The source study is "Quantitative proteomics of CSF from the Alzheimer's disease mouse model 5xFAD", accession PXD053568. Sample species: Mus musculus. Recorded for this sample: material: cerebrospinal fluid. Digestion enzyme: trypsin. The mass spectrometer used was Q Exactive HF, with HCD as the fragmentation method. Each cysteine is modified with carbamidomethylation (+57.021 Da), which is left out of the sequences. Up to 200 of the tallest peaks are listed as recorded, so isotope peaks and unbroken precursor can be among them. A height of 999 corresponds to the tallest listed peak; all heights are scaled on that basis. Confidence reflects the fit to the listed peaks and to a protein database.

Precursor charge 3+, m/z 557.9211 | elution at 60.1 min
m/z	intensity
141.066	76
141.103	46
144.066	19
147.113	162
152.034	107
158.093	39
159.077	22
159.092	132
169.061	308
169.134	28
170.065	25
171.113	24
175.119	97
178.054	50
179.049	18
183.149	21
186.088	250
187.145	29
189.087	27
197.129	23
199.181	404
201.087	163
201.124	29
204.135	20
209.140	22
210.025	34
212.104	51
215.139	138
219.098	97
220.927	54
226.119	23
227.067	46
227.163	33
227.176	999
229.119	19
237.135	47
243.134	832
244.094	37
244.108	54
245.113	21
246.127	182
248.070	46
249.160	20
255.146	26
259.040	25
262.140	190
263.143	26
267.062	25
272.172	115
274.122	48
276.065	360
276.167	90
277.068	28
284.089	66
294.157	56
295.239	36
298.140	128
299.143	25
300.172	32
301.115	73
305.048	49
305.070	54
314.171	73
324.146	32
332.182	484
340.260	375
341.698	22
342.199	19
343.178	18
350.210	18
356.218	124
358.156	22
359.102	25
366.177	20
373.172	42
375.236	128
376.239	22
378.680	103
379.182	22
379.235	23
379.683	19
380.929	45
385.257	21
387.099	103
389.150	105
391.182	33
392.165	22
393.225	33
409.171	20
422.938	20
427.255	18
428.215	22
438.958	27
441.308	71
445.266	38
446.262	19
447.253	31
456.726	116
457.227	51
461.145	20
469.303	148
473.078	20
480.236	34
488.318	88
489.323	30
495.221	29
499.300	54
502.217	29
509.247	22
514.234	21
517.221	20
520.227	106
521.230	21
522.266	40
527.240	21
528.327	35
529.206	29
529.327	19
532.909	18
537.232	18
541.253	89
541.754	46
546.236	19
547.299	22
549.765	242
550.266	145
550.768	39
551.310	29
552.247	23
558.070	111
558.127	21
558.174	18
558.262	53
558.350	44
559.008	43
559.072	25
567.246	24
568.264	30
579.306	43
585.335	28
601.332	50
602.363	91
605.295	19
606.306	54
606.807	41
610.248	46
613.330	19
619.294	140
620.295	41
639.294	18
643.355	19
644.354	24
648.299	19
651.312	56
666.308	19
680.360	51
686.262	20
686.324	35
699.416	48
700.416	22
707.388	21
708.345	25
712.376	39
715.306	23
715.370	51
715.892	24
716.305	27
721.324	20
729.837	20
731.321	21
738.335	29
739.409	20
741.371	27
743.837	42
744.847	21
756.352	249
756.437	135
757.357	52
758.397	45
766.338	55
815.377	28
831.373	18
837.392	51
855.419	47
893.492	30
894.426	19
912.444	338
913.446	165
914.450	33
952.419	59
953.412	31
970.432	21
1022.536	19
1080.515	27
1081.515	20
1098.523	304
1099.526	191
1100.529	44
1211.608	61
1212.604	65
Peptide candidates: {"GQDCIWGVHVEEDK": 0.99}
Formula: C71H106N20O25S
Error: +3.3 ppm
Intensity explained: 34%
Bonds covered: 12 of 13
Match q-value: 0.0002
Source protein: Seizure protein 6 (Sez6, Q7TSK2)
Position in protein: 613-626
Taxon: Mus musculus
Neutral mass: 1670.741 Da
Stretches of unproven order: G1-Q2
Ion assignments:
147.113	y(1)
262.140	y(2)
391.182	y(3)
520.227	y(4)
619.294	y(5)
756.352	y(6)
378.680	y(6)(2+)
855.419	y(7)
428.215	y(7)(2+)
912.444	y(8)
456.726	y(8)(2+)
1098.523	y(9)
549.765	y(9)(2+)
1211.608	y(10)
606.306	y(10)(2+)
686.324	y(11)(2+)
743.837	y(12)(2+)
186.088	b(2)
301.115	b(3)
461.145	b(4)
373.172	y(3)-H2O
502.217	y(4)-H2O
894.426	y(8)-H2O
1080.515	y(9)-H2O
541.253	y(9)-NH3(2+)
169.061	b(2)-NH3
284.089	b(3)-NH3
158.093	a(2)
552.247	precursor-NH3(3+)
294.157	int. GVH
343.178	int. WGV
366.177	int. HVE
389.150	int. DCI
393.225	int. GVHV
480.236	int. WGVH
495.221	int. HVEE
517.221	int. CIWG
159.092	imm. W
170.065	b(2)-NH3 M+1
263.143	y(2) M+1
379.182	y(6)(2+) M+1
379.683	y(6)(2+) M+2
457.227	y(8)(2+) M+1
521.230	y(4) M+1
541.754	y(9)-NH3(2+) M+1
550.266	y(9)(2+) M+1
550.768	y(9)(2+) M+2
606.807	y(10)(2+) M+1
620.295	y(5) M+1
757.357	y(6) M+1
913.446	y(8) M+1
914.450	y(8) M+2
1081.515	y(9)-H2O M+1
1099.526	y(9) M+1
1100.529	y(9) M+2
1212.604	y(10) M+1